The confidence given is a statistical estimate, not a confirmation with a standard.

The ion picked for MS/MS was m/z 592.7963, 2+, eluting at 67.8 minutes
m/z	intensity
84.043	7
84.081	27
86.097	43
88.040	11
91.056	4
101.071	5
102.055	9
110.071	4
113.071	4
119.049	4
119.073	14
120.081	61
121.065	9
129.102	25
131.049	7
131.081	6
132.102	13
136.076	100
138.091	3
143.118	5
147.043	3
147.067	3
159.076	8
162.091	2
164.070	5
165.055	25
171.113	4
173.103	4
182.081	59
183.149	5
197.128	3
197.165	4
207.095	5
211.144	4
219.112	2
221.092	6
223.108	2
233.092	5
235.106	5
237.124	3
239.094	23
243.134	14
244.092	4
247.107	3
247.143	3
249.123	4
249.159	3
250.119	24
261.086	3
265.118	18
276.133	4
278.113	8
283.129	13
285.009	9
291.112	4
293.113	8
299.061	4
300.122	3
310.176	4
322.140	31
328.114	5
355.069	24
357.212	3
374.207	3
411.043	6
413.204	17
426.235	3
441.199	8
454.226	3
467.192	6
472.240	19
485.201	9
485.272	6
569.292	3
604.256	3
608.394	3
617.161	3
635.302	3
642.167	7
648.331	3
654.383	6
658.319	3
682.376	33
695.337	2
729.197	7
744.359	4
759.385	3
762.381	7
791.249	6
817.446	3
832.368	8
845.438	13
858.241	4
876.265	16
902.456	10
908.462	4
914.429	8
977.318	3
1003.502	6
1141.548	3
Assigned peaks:
immonium K-NH3: 84.081
immonium L/I: 86.097
immonium D: 88.040
immonium Y: 136.076
y(1)-H2O+: 164.070
y(1)+: 182.081
y(2)-H2O+: 265.118
y(2)+: 283.129
y(3)-H2O+: 322.140
int. DDP: 328.114
b(3)+: 357.212
int. PIY: 374.207
int. IDDP: 441.199
b(4)-H2O+: 454.226
b(4)+: 472.240
y(4)-H2O+: 485.201
b(5)+: 569.292
a(6)+: 654.383
b(6)+: 682.376
y(6)-H2O+: 695.337
a(7)+: 817.446
b(7)+: 845.438
b(8)+: 902.456
b(9)+: 1003.502
ID: KIDDPIYGTY (secure)
Monoisotopic mass: 1183.5761 Da
Precursor mass error: +1.6 ppm
Matched intensity: 44%
Bond coverage: 7 of 9
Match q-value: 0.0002
Protein: Membrane-associated guanylate kinase, WW and PDZ domain-containing protein 2 (MAGI2, Q86UL8)
Position in protein: 356-365
Organism: Homo sapiens
Residues the ladder does not order: K1-D3

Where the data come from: The analysed material came from Homo sapiens. Sample conditions: extract: MHC class I immunoprecipitated peptides. Digestion protocol: none (no protease). Measured on orbitrap.